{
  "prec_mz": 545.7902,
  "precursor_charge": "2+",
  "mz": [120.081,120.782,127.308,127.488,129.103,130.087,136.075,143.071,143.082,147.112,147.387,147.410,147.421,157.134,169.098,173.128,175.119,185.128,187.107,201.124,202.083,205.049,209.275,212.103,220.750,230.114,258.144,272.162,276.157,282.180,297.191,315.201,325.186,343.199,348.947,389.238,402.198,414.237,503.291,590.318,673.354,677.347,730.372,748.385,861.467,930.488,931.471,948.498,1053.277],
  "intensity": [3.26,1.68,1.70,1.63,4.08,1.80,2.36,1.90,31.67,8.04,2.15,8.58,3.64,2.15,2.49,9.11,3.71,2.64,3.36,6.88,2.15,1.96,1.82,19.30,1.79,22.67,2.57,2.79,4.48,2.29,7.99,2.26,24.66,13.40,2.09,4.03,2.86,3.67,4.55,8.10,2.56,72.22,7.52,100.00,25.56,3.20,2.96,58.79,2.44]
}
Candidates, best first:
1) (+43.01)-VSLASSNLEK (75%)
Ions assigned: 129.103 = y1-18; 130.087 = y1-17; 143.082 = b1; 147.112 = y1; 157.134 = internal LA-28; 173.128 = internal SL-28; 185.128 = internal LA; 201.124 = internal SL; 202.083 = internal SN; 212.103 = b2-18; 230.114 = b2; 258.144 = y2-18; 272.162 = internal SLA; 276.157 = y2; 315.201 = a3; 325.186 = b3-18; 343.199 = b3; 389.238 = y3; 402.198 = internal SSNL; 414.237 = b4; 503.291 = y4; 590.318 = y5; 677.347 = y6; 730.372 = y7-18; 748.385 = y7; 861.467 = y8; 930.488 = y9-18; 931.471 = y9-17; 948.498 = y9

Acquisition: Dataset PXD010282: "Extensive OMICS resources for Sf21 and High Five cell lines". The study covers Spodoptera frugiperda and Trichoplusia ni. Recorded for this sample: strain: High Five; material: cells; extract: tryptic peptides, high pH reversed-phase prefractionated; method: MaxQuant Andromeda peak list, HCD FTMS. Cleavage enzyme: trypsin. These are deconvoluted peaks, so an ion of higher charge, the precursor included, can appear at its 1+ m/z.